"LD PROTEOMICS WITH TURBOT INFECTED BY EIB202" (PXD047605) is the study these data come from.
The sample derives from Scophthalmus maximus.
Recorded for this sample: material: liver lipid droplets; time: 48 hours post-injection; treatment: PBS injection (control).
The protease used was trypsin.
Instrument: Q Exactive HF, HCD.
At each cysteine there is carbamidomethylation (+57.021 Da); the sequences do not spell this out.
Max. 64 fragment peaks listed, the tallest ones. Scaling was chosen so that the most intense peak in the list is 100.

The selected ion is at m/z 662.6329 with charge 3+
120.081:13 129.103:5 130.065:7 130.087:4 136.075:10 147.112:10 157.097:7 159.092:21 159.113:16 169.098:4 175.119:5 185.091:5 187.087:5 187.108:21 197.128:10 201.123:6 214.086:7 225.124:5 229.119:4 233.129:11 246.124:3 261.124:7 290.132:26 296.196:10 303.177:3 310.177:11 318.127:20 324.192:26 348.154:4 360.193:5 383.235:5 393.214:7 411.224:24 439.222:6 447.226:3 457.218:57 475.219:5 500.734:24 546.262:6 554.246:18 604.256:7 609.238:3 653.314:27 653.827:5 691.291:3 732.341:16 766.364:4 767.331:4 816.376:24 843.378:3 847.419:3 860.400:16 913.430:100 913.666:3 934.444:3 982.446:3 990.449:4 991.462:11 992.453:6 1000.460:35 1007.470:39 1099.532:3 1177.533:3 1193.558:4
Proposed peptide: FM(+15.99)QGELSWGSWYDHVK
Probability correct: 0.90
Close rivals: none
Modified residues: oxidation on M2; Formula: C92H124N22O26S; Intensity explained: 12%; Backbone bonds with an ion: 7 of 15; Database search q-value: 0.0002; Protein: Sulfotransferase (sult1st6, A0A2U9CM99)
Ions assigned: Imm-W 159.092, Imm-F 120.081, y8 991.462, y1 147.112, Imm-Y 136.075, y1-18 129.103, y3 383.235, y1-17 130.087, y9 1177.533, y6 847.419, y7 934.444, b5 609.238
Likely also present: MWFQWNEQR/2 at m/z 662.80, with y1 175.119, y2 303.177, b2 318.127, y4 546.262, y5 732.341, y6 860.400, y7 1007.470